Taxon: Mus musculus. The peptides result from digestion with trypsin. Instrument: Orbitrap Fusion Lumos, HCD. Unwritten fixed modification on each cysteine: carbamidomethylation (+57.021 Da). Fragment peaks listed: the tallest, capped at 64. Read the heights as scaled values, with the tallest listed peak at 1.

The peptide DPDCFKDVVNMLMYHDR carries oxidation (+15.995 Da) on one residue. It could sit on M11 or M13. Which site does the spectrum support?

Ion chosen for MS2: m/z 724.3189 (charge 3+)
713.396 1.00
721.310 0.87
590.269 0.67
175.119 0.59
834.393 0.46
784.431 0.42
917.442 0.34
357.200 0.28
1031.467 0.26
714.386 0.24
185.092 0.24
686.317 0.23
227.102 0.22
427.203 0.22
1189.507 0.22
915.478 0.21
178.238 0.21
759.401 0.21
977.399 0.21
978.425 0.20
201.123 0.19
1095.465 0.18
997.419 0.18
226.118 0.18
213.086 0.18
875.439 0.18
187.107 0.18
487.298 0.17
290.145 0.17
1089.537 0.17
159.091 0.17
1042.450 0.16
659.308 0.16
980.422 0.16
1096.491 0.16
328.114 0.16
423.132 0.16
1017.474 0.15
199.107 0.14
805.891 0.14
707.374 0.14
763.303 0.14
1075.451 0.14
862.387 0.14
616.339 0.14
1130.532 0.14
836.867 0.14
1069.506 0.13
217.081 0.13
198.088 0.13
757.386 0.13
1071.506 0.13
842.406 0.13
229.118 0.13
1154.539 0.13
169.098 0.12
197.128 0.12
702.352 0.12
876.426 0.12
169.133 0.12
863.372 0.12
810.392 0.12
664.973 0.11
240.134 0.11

When tested against y5 at 721.310 and y6 at 834.393, the placement at M11 holds and the placement at M13 does not. The peptide is DPDCFKDVVNM[+15.9949]LMYHDR, with the modification on M11.

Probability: 99%
Matched peaks: 721.310 y5; 590.269 y4; 175.119 y1; 834.393 y6; 1031.467 y8-CH4SO; 185.092 a2; 427.203 y3; 977.399 b8; 1095.465 y8; 213.086 b2; 290.145 y2; 328.114 b3; 423.132 int(DCF); 763.303 b6; 1130.532 y9-CH4SO; 842.406 y13²⁺